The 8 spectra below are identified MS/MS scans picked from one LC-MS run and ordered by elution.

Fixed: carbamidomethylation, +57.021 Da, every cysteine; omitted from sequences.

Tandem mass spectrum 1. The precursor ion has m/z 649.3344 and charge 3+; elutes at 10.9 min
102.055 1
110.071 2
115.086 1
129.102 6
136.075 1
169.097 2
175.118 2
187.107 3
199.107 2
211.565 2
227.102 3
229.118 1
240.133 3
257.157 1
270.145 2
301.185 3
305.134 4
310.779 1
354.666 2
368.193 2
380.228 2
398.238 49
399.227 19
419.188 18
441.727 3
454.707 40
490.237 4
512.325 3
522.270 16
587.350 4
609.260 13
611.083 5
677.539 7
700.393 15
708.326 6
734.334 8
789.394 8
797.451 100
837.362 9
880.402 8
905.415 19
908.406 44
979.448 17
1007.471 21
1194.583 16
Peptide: AAPESSAHVEAVPSSKPPGK
Match probability: 0.90
Monoisotopic mass: 1944.9905 Da
Mass error: -4.7 ppm
Peak assignments: immonium E at 102.055 | immonium H at 110.071 | a2 at 115.086 | y1-18 at 129.102 | int(AP) at 169.097 | y2-17 at 187.107 | int(PE-28) at 199.107 | int(PE) at 227.102 | int(VE) at 229.118 | b3 at 240.133 | y3 at 301.185 | y4-18 at 380.228 | y4 at 398.238 | y8(2+) at 399.227 | int(PESSAH) at 609.260 | y7 at 700.393 | y8 at 797.451 | b10 at 979.448

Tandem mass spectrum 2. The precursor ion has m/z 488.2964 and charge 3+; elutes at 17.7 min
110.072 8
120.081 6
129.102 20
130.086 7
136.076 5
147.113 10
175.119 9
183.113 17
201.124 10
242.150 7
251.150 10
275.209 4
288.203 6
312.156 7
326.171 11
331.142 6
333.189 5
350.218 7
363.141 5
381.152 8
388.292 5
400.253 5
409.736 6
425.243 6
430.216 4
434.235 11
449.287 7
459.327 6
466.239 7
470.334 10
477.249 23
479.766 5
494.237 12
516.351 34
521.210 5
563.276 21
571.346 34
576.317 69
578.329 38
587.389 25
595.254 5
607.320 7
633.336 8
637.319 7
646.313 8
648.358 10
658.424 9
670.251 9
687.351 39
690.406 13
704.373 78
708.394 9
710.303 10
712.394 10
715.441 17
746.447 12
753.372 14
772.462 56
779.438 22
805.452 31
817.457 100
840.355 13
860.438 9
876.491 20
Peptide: LHVVELGGAAGALKK
Match probability: 0.99
Monoisotopic mass: 1461.8667 Da
Mass error: +0.4 ppm
Protein: Clathrin heavy chain (PPAR00522_LOCUS12783, A0A7S0V4E8)
Peak assignments: immonium H at 110.072 | y1-18 at 129.102 | y1-17 at 130.086 | y1 at 147.113 | int(GAL) at 242.150 | b2 at 251.150 | y2 at 275.209 | b3 at 350.218 | y3 at 388.292 | b4 at 449.287 | y4 at 459.327 | y5 at 516.351 | b5 at 578.329 | y6 at 587.389 | y7 at 658.424 | y8 at 715.441 | y9 at 772.462 | b8 at 805.452 | b9 at 876.491

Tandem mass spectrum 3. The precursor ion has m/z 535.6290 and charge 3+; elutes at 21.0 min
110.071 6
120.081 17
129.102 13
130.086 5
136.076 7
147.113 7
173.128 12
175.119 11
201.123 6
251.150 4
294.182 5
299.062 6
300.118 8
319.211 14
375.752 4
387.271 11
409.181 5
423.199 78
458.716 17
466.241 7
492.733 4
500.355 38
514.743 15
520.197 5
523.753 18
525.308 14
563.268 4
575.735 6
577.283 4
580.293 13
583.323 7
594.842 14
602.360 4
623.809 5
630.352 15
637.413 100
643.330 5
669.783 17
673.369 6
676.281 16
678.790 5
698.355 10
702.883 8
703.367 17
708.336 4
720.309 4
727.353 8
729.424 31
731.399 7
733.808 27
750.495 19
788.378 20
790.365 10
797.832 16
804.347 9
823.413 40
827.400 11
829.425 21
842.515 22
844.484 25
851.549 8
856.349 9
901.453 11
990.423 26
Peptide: SLDTPHRNPLDLVK
Match probability: 0.90
Monoisotopic mass: 1603.8682 Da
Mass error: -1.9 ppm
Protein: Uncharacterized protein (PPAR00522_LOCUS11348, A0A7S0UYM3)
Peak assignments: immonium H at 110.071 | y1-18 at 129.102 | y1-17 at 130.086 | y1 at 147.113 | a2 at 173.128 | b2 at 201.123 | y10(2+) at 594.842 | b11(2+) at 623.809 | y12(2+) at 702.883

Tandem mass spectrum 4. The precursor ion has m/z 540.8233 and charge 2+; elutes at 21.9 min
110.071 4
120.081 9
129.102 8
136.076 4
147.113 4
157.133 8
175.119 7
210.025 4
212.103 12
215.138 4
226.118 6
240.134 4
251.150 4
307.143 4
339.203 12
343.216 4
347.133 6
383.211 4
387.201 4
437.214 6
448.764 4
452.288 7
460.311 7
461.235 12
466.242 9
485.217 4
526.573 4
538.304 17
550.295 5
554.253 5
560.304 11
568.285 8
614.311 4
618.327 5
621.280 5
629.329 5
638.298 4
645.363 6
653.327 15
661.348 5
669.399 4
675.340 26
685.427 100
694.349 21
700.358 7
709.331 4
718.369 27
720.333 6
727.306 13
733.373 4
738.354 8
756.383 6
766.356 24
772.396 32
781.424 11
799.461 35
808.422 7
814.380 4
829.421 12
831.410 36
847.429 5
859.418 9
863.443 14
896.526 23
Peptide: AIPNPQILSK
Match probability: 0.98
Monoisotopic mass: 1079.6339 Da
Mass error: -1.7 ppm
Protein: HTH cro/C1-type domain-containing protein (PPAR00522_LOCUS13668, A0A7S0V6A5)
Peak assignments: y1-18 at 129.102 | y1 at 147.113 | a2 at 157.133 | int(PQI) at 339.203 | y6(2+) at 343.216 | int(PNPQ) at 437.214 | y8(2+) at 448.764 | int(PQIL) at 452.288 | y4 at 460.311 | int(PNPQI) at 550.295 | y6 at 685.427 | y7 at 799.461 | y8 at 896.526

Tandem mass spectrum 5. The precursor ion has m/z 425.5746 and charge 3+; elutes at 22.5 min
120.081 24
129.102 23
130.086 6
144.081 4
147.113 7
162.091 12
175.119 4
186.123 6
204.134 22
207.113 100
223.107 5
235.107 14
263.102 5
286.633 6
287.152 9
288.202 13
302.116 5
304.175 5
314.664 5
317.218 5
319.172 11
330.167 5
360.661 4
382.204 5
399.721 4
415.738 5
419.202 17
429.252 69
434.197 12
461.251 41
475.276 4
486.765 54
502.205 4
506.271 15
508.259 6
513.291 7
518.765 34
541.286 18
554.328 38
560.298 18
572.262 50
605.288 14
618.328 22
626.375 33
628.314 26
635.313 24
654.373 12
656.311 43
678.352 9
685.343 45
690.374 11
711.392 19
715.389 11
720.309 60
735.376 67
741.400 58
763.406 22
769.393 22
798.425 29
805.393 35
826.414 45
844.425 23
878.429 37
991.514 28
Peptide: VALLDKESFPR
Match probability: 0.90
Monoisotopic mass: 1273.7030 Da
Mass error: -0.8 ppm
Protein: FAD-binding domain-containing protein (PPAR00522_LOCUS5801, A0A7S0UUD0)
Peak assignments: immonium F at 120.081 | y1 at 175.119 | y6(2+) at 382.204 | y4 at 506.271 | y5 at 635.313 | y6 at 763.406 | y7 at 878.429 | y8 at 991.514

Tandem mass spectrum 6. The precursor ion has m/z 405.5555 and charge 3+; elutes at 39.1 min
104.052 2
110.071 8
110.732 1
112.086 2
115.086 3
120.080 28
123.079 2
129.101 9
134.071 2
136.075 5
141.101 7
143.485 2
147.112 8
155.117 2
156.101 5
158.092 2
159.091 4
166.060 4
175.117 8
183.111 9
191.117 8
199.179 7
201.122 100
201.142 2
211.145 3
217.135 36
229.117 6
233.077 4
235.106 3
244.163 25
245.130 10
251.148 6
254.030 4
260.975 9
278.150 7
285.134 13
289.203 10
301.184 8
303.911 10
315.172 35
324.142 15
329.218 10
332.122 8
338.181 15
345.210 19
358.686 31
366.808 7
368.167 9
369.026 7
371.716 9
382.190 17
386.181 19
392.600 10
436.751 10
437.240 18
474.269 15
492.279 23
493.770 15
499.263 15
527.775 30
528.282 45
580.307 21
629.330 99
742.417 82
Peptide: DLLMIHFTPK
Match probability: 0.99
Monoisotopic mass: 1213.6529 Da
Mass error: -6.8 ppm
Protein: Small ribosomal subunit protein uS10 domain-containing protein (PPAR00522_LOCUS13514, A0A7S0V288)
Peak assignments: immonium M at 104.052 | immonium H at 110.071 | immonium F at 120.080 | y1-18 at 129.101 | y1 at 147.112 | a2 at 201.122 | int(LM-28) at 217.135 | b2 at 229.117 | y2 at 244.163 | int(LM) at 245.130 | int(IH) at 251.148 | int(HF) at 285.134 | y5(2+) at 315.172 | y3 at 345.210 | int(HFT-18) at 368.167 | y6(2+) at 371.716 | int(MIH) at 382.190 | int(HFT) at 386.181 | y7(2+) at 437.240 | y4-18 at 474.269 | y4 at 492.279 | y8(2+) at 493.770 | int(IHFT) at 499.263 | y5 at 629.330 | y6 at 742.417

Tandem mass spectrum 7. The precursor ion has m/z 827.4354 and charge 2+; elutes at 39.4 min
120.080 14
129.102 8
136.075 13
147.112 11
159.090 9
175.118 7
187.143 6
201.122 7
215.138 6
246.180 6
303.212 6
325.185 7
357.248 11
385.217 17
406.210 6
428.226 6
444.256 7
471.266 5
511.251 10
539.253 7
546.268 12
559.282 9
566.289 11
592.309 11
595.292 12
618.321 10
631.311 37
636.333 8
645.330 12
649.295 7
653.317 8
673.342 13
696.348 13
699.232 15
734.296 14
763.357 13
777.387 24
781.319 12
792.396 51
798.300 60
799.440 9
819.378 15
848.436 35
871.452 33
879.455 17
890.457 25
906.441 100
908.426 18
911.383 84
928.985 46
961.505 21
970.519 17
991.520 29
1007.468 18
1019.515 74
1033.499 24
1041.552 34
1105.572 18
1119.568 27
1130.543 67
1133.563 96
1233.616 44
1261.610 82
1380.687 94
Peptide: IRDPYFNLNQFVK
Match probability: 0.99
Monoisotopic mass: 1652.8675 Da
Mass error: -6.8 ppm
Protein: Tim44-like domain-containing protein (PPAR00522_LOCUS6551, A0A7S0UX04)
Peak assignments: immonium F at 120.080 | y1-18 at 129.102 | immonium Y at 136.075 | y1 at 147.112 | y2 at 246.180 | b3 at 385.217 | y5-17 at 618.321 | b10(2+) at 631.311 | b5 at 645.330 | b11-17(2+) at 696.348 | b6 at 792.396 | b7 at 906.441 | a8 at 991.520 | b8 at 1019.515 | a9 at 1105.572 | b9 at 1133.563 | b10 at 1261.610

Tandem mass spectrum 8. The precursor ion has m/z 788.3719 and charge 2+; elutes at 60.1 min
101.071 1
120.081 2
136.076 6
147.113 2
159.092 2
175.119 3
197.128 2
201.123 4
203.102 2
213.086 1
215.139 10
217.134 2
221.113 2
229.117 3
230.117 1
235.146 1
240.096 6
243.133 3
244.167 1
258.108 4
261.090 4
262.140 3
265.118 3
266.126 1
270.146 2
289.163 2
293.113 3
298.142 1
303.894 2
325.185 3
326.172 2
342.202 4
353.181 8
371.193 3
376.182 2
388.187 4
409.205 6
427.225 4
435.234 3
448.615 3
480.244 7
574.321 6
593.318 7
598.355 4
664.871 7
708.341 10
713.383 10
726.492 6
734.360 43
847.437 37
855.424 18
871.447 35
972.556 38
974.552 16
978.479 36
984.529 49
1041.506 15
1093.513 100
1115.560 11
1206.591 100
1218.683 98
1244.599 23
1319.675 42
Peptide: EIYEWFDIAFDK
Match probability: 0.90
Monoisotopic mass: 1574.7293 Da
Mass error: -0.0 ppm
Protein: methionine--tRNA ligase (PPAR00522_LOCUS8870, A0A7S0UYL9)
Peak assignments: immonium F at 120.081 | immonium Y at 136.076 | y1 at 147.113 | immonium W at 159.092 | a2 at 215.139 | b2 at 243.133 | y2 at 262.140 | b3-18 at 388.187 | y3 at 409.205 | y4 at 480.244 | y7 at 855.424 | y8 at 1041.506

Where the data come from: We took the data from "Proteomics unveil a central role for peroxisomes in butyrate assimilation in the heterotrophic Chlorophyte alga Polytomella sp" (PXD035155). The sample was taken from Polytomella sp. SAG 198.80. Sample details: strain: SAG 198.80; material: cells; medium: HAP medium with acetate (1 gC/L); time: exponential growth phase. Proteolysis was carried out with trypsin. The mass spectrometer used for acquisition was Q Exactive HF.